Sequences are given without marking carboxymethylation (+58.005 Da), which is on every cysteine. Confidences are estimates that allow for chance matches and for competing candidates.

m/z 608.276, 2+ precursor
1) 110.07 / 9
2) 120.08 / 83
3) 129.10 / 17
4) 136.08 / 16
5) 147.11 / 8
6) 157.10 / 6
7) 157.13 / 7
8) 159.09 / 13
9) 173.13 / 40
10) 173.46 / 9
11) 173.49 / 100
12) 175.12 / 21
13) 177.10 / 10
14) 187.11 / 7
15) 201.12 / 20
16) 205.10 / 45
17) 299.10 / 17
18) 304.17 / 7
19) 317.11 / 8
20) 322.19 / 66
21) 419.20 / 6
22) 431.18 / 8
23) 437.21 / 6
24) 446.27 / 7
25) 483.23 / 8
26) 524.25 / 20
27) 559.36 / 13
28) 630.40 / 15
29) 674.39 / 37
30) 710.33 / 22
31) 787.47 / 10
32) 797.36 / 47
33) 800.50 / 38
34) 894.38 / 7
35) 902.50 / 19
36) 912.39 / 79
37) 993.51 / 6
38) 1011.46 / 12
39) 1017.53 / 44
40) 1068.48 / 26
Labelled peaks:
175.12: y1 +R
322.19: y2 +F
437.21: y3 +D
524.25: y4 +S
710.33: y5 +W
797.36: y6 +S
912.39: y7 +D
1011.46: y8 +V
1068.48: y9 +G
205.10: b2 +FG
304.17: b3 +V
419.20: b4 +D
894.38: b8
177.10: a2
129.10: int. GV-CO
157.10: int. GV
120.08: Imm-F
159.09: Imm-W
Top hit: FGVDSWSDFR (prob. 0.99)
Formula: C56H74N14O17 | Calculated monoisotopic mass: 1214.5356 Da | Source protein: Inactive tyrosine-protein kinase PEAK1 (PEAK1, Q9H792) | Protein positions: 1319-1328 | Protein's organism: Homo sapiens | Observed mass: 1214.537 Da | Order not fixed by the main ion series: none

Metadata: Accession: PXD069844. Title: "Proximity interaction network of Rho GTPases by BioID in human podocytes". Sampled organism(s): Homo sapiens. The sample: material: immortalized podocytes, streptavidin pulldown; treatment: BioID bait Rac1; genotype: nucleotide-free mutant. The digestion used trypsin. Acquisition was done on Orbitrap Fusion.